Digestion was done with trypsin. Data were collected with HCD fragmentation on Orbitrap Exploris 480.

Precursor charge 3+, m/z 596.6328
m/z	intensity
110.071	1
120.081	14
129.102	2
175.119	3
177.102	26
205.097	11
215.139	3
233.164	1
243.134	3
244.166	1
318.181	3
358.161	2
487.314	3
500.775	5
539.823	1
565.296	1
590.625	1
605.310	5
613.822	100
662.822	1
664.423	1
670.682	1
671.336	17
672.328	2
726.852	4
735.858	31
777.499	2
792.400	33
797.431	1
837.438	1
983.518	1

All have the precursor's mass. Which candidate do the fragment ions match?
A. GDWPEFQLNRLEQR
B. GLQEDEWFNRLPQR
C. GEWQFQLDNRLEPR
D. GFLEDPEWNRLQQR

D (GFLEDPEWNRLQQR).

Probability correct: 0.99
Fragment annotation:
- y1, 175.119
- y7++, 500.775
- y8++, 565.296
- y9++, 613.822
- y10++, 671.336
- y11++, 735.858
- y12++, 792.400
- b2, 205.097
- b3, 318.181
- y6-NH3, 797.431
- y7-NH3, 983.518
- y9-NH3++, 605.310
- y10-NH3++, 662.822
- y11-H2O++, 726.852
- a2, 177.102
- prec-H2O+++, 590.625
- LE-CO internal, 215.139
- LE internal, 243.134
- LED internal, 358.161
- immonium F, 120.081